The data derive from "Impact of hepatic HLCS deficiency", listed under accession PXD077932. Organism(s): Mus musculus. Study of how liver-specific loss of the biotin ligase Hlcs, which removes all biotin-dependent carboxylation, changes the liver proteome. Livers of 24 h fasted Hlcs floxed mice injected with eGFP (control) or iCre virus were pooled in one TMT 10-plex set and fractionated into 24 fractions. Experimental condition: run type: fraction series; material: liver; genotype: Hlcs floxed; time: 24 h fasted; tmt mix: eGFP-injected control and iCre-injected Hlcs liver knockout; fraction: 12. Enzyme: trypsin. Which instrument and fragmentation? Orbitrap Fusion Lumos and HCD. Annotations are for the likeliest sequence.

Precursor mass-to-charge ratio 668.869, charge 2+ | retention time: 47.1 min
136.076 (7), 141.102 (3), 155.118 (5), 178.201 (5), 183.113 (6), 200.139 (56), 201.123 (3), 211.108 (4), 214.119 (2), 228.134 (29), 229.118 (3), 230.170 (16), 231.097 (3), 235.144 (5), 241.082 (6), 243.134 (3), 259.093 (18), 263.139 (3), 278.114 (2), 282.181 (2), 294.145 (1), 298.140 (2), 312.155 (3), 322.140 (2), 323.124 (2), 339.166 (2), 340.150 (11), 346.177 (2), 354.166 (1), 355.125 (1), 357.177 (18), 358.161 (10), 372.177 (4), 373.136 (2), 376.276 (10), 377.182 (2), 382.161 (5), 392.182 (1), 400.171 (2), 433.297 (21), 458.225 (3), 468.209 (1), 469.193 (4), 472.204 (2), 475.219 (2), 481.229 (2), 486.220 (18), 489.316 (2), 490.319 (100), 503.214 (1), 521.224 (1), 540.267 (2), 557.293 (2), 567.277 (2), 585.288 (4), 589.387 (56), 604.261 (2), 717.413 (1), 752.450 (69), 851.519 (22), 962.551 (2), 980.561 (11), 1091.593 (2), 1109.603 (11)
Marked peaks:
mz,ion
376.28,y1
433.30,y2
490.32,y3
589.39,y4
752.45,y5
851.52,y6
980.56,y7
1109.60,y8
228.13,b2
357.18,b3
486.22,b4
585.29,b5
962.55,y7-18
1091.59,y8-18
211.11,b2-17
339.17,b3-18
340.15,b3-17
468.21,b4-18
469.19,b4-17
567.28,b5-18
200.14,a2
458.23,a4
557.29,a5
201.12,internal EV-28
214.12,internal VGG
229.12,internal EV
231.10,internal EE-28
235.14,internal VY-28
241.08,internal EE-18
243.13,internal IE
259.09,internal EE
263.14,internal VY
354.17,internal IEE-18
358.16,internal EEV
372.18,internal IEE
377.18,internal YVGG
392.18,internal EVY
521.22,internal EEVY
136.08,immonium Y
230.17,tag ion
Possible identities:
1. NIEEVYVGGK(tmt) - 99%
Modifications: a TMT 6/10/11-plex tag on K10 | Molecular formula: C57[13C]4H98N13[15N]O19 | Share of listed intensity explained: 90% | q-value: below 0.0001 | Protein's organism: Mus musculus | Observed mass: 1335.723 Da | Residues the ladder does not order: N1-I2